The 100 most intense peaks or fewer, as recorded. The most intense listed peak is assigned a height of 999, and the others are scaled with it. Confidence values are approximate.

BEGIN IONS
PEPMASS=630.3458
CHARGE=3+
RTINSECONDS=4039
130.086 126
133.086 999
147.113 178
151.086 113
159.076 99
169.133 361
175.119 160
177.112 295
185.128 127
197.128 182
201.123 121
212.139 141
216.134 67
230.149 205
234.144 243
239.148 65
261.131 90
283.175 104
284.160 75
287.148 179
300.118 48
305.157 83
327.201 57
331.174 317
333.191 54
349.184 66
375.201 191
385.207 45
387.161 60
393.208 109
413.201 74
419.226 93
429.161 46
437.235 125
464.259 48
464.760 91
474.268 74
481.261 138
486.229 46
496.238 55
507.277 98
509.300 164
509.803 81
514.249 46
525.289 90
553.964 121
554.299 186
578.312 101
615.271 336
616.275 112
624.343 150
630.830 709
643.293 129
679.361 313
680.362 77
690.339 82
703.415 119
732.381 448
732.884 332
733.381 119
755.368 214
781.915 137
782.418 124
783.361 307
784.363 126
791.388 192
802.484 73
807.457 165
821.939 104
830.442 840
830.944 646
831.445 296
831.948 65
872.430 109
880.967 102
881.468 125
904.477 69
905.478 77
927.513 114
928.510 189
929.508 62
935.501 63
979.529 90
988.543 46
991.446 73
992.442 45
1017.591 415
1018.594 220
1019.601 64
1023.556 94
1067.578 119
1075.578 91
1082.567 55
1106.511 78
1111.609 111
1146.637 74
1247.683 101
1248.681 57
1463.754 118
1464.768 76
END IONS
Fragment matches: 830.442 = y16^2 | 830.944 = y16^2+i | 732.381 = y14^2 | 1017.591 = y10 | 732.884 = y14^2+i | 331.174 = y7-H2O^2 | 679.361 = y7 | 831.445 = y16^2+2i | 234.144 = y2 | 1018.594 = y10+i | 230.149 = b2 | 554.299 = y16^3+i | 147.113 = y1 | 807.457 = y8 | 509.300 = y10^2 | 624.343 = y12^2 | 212.139 = b2-H2O | 781.915 = y15^2 | 643.293 = PVSETE internal | 130.086 = y1-NH3 | 881.468 = y17^2+i | 782.418 = y15^2+i | 553.964 = y16^3 | 733.381 = y14^2+2i | 1463.754 = y14 | 872.430 = b8 | 880.967 = y17^2 | 578.312 = y6 | 1247.683 = y12 | 507.277 = y5 | 509.803 = y10^2+i | 680.362 = y7+i | 1464.768 = y14+i | 284.160 = PVS internal | 1146.637 = y11 | 413.201 = PVSE internal | 216.134 = y2-H2O | 831.948 = y16^2+3i | 1019.601 = y10+2i | 327.201 = b3 | 1248.681 = y12+i | 1082.567 = b10 | 514.249 = PVSET internal | 385.207 = TPVS internal
Peptide call: KTPVSETEPLKTASSVSK
Confidence in the match: 0.99
Calculated mass: 1888.0153 Da; Error: +0.1 ppm; Matched intensity: 49%; Bonds covered: 13 of 17; Protein match: Proliferation marker protein Ki-67 (Mki67, E9PVX6); Organism: Mus musculus; Neutral mass: 1888.016 Da; Order not shown by the fragments: S5-E6, P9-L10, S14-V16

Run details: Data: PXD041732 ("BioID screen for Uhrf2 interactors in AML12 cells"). The sample originates from Mus musculus. The peptides result from digestion with trypsin. Data were collected on Q Exactive HF.